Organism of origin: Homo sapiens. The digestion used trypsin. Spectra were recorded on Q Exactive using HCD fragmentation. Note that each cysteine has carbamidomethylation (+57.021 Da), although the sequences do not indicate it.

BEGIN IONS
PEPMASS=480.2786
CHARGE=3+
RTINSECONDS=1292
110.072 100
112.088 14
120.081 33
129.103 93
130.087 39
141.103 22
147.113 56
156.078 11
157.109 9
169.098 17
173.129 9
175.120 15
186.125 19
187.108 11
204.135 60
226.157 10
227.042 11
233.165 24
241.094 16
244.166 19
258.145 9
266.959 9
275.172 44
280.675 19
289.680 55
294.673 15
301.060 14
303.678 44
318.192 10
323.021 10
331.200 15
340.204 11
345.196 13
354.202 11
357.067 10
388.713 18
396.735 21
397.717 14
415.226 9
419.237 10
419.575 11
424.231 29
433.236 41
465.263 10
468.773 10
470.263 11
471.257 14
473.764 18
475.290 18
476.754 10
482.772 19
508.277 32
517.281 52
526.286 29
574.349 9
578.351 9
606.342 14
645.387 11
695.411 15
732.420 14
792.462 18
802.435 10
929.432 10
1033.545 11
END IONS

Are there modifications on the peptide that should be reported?
Negative.

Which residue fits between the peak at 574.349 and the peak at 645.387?
With a residue mass of 71.037, alanine (A) matches the gap of 71.038.

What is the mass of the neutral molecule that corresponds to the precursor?
By the relation M = (m/z − 1.00728) × 3, M is 1437.814 Da.

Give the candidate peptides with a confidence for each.
RKPSHTSAVSIAGK
Est. probability: 0.99
Next best: none found

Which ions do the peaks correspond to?
147.113 -> y1 | 204.135 -> y2 | 275.172 -> y3 | 475.290 -> y5 | 574.349 -> y6 | 645.387 -> y7 | 732.420 -> y8 | 606.342 -> b5 | 303.678 -> b5++ | 354.202 -> b6++ | 397.717 -> b7++ | 433.236 -> b8++ | 482.772 -> b9++ | 526.286 -> b10++ | 129.103 -> y1-H2O | 130.087 -> y1-NH3 | 186.125 -> y2-H2O | 187.108 -> y2-NH3 | 258.145 -> y3-NH3 | 294.673 -> b5-H2O++ | 345.196 -> b6-H2O++ | 388.713 -> b7-H2O++ | 424.231 -> b8-H2O++ | 473.764 -> b9-H2O++ | 1033.545 -> b10-H2O | 517.281 -> b10-H2O++ | 578.351 -> a5 | 226.157 -> int KP | 110.072 -> immonium H | 112.088 -> immonium R-NH3